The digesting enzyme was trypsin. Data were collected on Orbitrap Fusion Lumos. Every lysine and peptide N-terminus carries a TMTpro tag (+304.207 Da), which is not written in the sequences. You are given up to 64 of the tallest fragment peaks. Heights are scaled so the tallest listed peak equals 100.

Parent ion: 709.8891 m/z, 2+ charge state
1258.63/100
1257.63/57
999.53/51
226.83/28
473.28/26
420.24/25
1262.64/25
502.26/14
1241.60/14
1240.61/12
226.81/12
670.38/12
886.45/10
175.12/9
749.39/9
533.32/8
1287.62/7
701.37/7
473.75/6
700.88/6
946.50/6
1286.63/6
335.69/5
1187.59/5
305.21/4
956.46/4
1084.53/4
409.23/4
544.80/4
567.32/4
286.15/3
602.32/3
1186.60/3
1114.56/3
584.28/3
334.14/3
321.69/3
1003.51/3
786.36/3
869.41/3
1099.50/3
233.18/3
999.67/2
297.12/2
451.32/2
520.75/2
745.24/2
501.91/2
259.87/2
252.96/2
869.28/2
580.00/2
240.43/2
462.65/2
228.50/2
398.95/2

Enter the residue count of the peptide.
9 residues in total.

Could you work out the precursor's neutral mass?
The value is 1417.764 Da, the product of (m/z − 1.00728) and 2.

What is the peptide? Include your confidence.
DIHFEGLQR
Match confidence: very high

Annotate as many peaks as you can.
175.12	y1+
286.15	y2-NH3+
305.21	intact tag
334.14	int. FEG
409.23	b4++
420.24	b1+
473.28	y4+
473.75	b5++
502.26	b6++
533.32	b2+
602.32	y5+
670.38	b3+
700.88	p-H2O++
701.37	p-NH3++
749.39	y6+
869.41	y7-NH3+
886.45	y7+
946.50	b5+
999.53	y8+
1003.51	b6+

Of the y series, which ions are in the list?
y1, y4, y5, y6, y7 and y8.

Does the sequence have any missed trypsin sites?
Missed cleavages: none.

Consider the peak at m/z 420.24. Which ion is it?
The peak at m/z 420.24 is assigned to b1+, which represents the first residue (D), charge 1+.